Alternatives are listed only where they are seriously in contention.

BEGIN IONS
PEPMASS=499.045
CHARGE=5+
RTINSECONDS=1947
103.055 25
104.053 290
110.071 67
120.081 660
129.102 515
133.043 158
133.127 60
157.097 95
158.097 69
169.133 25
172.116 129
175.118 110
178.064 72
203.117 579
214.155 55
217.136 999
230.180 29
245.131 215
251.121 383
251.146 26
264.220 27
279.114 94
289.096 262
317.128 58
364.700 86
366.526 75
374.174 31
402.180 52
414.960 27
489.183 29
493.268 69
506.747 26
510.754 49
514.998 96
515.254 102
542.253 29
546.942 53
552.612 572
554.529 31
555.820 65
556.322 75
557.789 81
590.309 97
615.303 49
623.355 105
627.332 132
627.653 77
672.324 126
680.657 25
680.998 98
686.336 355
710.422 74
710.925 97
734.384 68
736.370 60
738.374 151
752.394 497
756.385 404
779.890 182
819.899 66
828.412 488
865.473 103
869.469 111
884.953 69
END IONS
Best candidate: FMGVC[+57.0215]QLPSKNDEKEYPHRR (very high, 99%)
Molecular formula: C107H167N33O32S2 | Protein: DNA polymerase beta (POLB, P06746) | Observed mass: 2490.189 Da | Residues whose order the peaks leave open: F1-M2, G3-V4, C5-Q6, K14-E15, Y16-R19
Explained peaks: 175.118 y1, 364.700 y5(2+), 493.268 y7(2+), 557.789 y8(2+), 615.303 y9(2+), 672.324 y10(2+), 736.370 y11(2+), 779.890 y12(2+), 828.412 y13(2+), 552.612 y13(3+), 884.953 y14(2+), 590.309 y14(3+), 686.336 y16(3+), 279.114 b2, 819.899 y13-NH3(2+), 251.121 a2, 129.102 int GV-CO, 157.097 int GV, 289.096 int C[+57.0215]Q, 317.128 int GVC[+57.0215], 402.180 int C[+57.0215]QL, 542.253 int PSKND, 104.053 imm. M, 110.071 imm. H, 120.081 imm. F, 133.043 imm. C(cam)

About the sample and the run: Source organism: Homo sapiens. The sample: extract: whole proteome; method: triplex SILAC (light/medium/heavy), basic reversed-phase fractionation, Q Exactive; silac mix: light lenalidomide 1 uM, medium lenalidomide 10 uM, heavy DMSO; fraction: 10. Digest: trypsin. Fragmentation mode: HCD.